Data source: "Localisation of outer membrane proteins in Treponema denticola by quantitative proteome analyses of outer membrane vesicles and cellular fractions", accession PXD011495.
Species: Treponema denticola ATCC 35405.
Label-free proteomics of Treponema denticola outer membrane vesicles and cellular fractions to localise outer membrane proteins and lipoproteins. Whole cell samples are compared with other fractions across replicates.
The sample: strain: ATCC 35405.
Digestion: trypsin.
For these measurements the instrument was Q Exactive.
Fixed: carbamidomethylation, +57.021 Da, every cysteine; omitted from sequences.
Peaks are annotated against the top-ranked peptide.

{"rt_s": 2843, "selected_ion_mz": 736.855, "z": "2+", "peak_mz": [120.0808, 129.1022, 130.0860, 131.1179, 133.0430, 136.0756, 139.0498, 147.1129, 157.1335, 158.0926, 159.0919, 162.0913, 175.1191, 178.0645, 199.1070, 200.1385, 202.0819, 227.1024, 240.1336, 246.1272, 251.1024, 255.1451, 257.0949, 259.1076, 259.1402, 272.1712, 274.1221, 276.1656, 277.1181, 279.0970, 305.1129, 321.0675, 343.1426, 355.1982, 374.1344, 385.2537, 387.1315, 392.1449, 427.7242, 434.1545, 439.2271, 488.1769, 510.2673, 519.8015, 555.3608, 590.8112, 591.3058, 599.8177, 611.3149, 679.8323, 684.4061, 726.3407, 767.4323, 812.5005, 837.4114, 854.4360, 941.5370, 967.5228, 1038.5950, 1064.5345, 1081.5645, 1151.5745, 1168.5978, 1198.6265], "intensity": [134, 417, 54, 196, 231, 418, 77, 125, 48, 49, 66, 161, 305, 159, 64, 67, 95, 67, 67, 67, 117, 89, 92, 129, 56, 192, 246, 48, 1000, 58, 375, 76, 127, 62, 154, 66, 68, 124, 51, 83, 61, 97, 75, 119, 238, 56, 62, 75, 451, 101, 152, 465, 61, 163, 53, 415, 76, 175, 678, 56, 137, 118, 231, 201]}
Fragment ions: 175.1191 = y1 +R; 276.1656 = y2 +T; 439.2271 = y3 +Y; 510.2673 = y4 +A; 611.3149 = y5 +T; 726.3407 = y6 +D; 854.4360 = y7 +K; 427.7242 = y7²⁺; 967.5228 = y8 +L; 1081.5645 = y9 +N; 1168.5978 = y10 +S; 305.1129 = b2 +[Delta:H(2)C(2)]-DY; 392.1449 = b3 +S; 158.0926 = y1-NH3; 259.1402 = y2-NH3; 837.4114 = y7-NH3; 1064.5345 = y9-NH3; 1151.5745 = y10-NH3; 374.1344 = b3-H2O; 488.1769 = b4-H2O; 277.1181 = a2; 202.0819 = int SN; 251.1024 = int YS; 136.0756 = immonium Y
Best match: [Delta:H(2)C(2)]-DYSNLKDTAYTR - 90%
Modifications: an acetaldehyde adduct on the N-terminus
Explained intensity: 49%
Bond coverage: 10 of 11
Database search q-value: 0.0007
Protein: Lipoprotein (TDE_0803, Q73PJ6)
Location: 123-134
Observed mass: 1471.695 Da
Residues the ladder does not order: D1-Y2